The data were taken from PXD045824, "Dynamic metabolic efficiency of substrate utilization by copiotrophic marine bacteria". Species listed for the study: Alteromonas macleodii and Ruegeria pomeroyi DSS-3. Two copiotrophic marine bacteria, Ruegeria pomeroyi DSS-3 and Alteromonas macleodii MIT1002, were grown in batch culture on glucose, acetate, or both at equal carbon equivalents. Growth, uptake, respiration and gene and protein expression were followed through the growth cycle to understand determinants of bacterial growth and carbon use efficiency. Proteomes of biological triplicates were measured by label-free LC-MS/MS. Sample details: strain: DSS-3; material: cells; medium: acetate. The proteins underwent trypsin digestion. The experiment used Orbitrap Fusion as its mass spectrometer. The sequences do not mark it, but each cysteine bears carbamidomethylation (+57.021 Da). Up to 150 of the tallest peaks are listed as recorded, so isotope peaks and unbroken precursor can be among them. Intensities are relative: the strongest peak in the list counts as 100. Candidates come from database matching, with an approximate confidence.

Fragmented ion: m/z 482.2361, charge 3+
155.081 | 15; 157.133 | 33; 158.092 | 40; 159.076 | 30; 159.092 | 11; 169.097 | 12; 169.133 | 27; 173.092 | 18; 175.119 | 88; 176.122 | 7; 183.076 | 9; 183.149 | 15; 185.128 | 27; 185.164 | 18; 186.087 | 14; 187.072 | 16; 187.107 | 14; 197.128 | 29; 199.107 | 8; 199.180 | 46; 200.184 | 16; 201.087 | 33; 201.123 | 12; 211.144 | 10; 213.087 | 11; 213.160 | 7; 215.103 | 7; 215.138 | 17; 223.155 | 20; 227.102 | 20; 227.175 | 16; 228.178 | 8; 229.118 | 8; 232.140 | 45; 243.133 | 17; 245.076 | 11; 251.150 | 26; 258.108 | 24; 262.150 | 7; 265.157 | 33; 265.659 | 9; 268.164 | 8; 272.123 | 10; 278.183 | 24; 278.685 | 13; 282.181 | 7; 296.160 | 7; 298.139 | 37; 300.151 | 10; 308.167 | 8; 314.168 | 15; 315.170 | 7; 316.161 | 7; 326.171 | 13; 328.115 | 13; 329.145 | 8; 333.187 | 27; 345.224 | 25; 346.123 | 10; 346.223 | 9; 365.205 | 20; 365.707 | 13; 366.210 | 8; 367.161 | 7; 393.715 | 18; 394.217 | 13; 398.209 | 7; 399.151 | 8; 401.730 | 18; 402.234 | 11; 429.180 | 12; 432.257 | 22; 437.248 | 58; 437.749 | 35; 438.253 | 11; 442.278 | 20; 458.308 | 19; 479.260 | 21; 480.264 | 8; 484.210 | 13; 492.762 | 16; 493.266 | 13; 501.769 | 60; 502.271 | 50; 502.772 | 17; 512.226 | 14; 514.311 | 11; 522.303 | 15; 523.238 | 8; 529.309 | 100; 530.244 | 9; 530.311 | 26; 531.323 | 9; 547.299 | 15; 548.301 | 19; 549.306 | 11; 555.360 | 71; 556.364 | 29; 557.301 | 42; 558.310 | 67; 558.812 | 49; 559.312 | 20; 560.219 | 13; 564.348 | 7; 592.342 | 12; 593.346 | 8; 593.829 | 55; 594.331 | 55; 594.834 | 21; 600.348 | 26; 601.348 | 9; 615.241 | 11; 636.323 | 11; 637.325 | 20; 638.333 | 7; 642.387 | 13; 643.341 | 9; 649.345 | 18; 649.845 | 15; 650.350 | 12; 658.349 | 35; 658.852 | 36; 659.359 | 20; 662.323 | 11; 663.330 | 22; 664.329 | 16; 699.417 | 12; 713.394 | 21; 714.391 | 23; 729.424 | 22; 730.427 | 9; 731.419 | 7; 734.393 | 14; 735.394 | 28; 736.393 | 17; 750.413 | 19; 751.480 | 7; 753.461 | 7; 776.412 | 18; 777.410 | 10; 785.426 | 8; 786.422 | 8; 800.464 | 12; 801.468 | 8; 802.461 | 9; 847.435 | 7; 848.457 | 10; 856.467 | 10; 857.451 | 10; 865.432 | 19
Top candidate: DAPEAMMVAPVTGR
Chance of being right: 99%
Modified residues: none
Monoisotopic mass: 1443.6850 Da
Mass error: +1.0 ppm
Bond coverage: 10 of 13
Protein: Na(+)-translocating NADH-quinone reductase subunit A (nqrA, Q5LLJ1)
Location: 64-77
Taxon: Ruegeria pomeroyi
Neutral mass: 1443.686 Da
Stretches of unproven order: D1-A2, P3-A5
Assigned peaks:
158.092: y1-NH3
159.076: a2
175.119: y1
176.122: y1 isotope
187.072: b2
232.140: y2
265.157: y5++
265.659: y5++ isotope
268.164: internal-VAP
298.139: internal-APE
316.161: y3-NH3
333.187: y3
429.180: internal-PEAM
432.257: y4
484.210: b5
529.309: y5
530.311: y5 isotope
560.219: internal-PEAMM
600.348: y6
601.348: y6 isotope
615.241: b6
699.417: y7